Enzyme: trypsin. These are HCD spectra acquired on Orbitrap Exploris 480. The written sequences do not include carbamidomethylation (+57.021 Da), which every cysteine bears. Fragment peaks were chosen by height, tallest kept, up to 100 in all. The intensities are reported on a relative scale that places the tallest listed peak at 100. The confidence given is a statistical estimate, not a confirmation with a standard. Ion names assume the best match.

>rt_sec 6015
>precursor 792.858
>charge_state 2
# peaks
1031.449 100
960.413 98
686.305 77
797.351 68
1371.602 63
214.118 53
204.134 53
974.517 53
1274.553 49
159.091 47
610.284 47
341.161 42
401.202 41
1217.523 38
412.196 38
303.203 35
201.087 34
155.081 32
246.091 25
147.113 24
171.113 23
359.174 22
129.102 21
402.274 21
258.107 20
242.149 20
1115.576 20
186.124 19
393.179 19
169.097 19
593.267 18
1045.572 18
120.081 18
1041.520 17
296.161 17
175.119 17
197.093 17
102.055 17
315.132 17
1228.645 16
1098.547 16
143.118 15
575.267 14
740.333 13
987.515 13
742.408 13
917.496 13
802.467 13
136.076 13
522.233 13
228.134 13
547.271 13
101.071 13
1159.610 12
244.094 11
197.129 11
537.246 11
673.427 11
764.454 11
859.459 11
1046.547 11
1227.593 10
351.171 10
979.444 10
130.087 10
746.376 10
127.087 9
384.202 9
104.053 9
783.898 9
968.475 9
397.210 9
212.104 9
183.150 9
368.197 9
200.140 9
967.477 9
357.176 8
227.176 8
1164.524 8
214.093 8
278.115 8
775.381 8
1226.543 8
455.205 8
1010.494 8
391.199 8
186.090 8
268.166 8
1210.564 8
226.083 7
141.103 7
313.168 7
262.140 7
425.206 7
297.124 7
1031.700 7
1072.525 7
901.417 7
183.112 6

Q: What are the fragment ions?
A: 147.113 [y1]; 262.140 [y2]; 393.179 [y3]; 593.267 [y5]; 740.333 [y6]; 797.351 [y7]; 960.413 [y8]; 1031.449 [y9]; 1217.523 [y10]; 1274.553 [y11]; 1371.602 [y12]; 686.305 [y12++]; 214.118 [b2]; 368.197 [b4]; 129.102 [y1-H2O]; 130.087 [y1-NH3]; 197.093 [b2-NH3]; 351.171 [b4-NH3]; 537.246 [b5-NH3]; 186.124 [a2]; 127.087 [int(PG-CO)]; 155.081 [int(PG)]; 201.087 [int(AE)]; 212.104 [int(NP)]; 341.161 [int(PGW)]; 412.196 [int(PGWA)]; 455.205 [int(NPGW)]; 102.055 [E immonium]; 104.053 [M immonium]; 120.081 [F immonium]; 136.076 [Y immonium]; 159.091 [W immonium]

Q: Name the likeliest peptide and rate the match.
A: VNPGWAYGFAEMDK, 0.99

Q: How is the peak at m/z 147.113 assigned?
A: Identity of m/z 147.113: y1 - the last residue (K), charge 1+.

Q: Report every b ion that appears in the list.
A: b2 and b4.